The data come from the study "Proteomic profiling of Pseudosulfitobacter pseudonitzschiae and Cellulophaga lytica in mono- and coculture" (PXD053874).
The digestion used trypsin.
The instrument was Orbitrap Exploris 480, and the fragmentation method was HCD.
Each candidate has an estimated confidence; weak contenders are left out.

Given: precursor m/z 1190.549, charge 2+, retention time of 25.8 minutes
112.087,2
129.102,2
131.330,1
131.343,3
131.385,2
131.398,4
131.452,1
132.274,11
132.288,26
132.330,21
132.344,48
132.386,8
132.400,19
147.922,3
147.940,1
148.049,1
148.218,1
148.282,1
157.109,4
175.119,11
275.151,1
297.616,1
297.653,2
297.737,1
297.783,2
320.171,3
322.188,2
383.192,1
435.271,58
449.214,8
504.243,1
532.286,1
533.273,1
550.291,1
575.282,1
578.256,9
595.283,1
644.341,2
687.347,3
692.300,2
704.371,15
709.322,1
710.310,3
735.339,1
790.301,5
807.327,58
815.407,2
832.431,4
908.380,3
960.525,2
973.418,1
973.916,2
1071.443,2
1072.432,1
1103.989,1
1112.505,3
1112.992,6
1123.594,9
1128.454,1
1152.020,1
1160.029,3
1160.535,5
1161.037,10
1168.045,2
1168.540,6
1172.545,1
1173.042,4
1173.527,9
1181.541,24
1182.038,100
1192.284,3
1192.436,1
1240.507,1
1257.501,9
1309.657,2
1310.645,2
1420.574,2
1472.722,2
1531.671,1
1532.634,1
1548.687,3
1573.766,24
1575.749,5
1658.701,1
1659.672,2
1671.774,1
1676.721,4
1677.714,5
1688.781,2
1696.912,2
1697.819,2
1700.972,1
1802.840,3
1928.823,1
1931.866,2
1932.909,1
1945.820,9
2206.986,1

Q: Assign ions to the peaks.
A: y1 +R at 175.119; y2 +F at 322.188; y3 +L at 435.271; y4 +D at 550.291; y6 +PG at 704.371; y7 +Q at 832.431; y8 +K at 960.525; y9 +Y at 1123.594; y11 +GE at 1309.657; y12 +Y at 1472.722; y13 +T at 1573.766; y14 +D at 1688.781; y15 +N at 1802.840; y16 +E at 1931.866; y18(2+) +YE at 1112.505; b2 +RY at 320.171; b3 +E at 449.214; b4 +E at 578.256; b5 +N at 692.300; b6 +D at 807.327; b7 +T at 908.380; b8 +Y at 1071.443; b9 +G at 1128.454; b10 +E at 1257.501; b11 +Y at 1420.574; b13 +KQ at 1676.721; b16 +PGD at 1945.820; b16(2+) at 973.418; y1-H2O at 157.109; y4-H2O at 532.286; y4-NH3 at 533.273; y6-NH3 at 687.347; y7-NH3 at 815.407; y14-NH3 at 1671.774; y18-NH3 at 2206.986; y18-NH3(2+) at 1103.989; b6-NH3 at 790.301; b13-H2O at 1658.701; b13-NH3 at 1659.672; precursor-H2O(2+) at 1181.541; precursor-NH3(2+) at 1182.038; int(PGDL) at 383.192; R-NH3 immonium at 112.087; b16(2+) iso1 at 973.916; b13 iso1 at 1677.714

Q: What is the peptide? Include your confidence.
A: RYEENDTYGEYKQPGDLFR (prob. 99%)

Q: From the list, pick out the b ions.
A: b2, b3, b4, b5, b6, b7, b8, b9, b10, b11, b13 and b16.

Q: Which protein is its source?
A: catalase (Celly_3031, F0RDA6, Cellulophaga lytica), residues 411 to 429.

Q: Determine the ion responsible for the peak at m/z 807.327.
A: The peak at m/z 807.327 comes from b6, that is, the first 6 residues (RYEEND), charge 1+.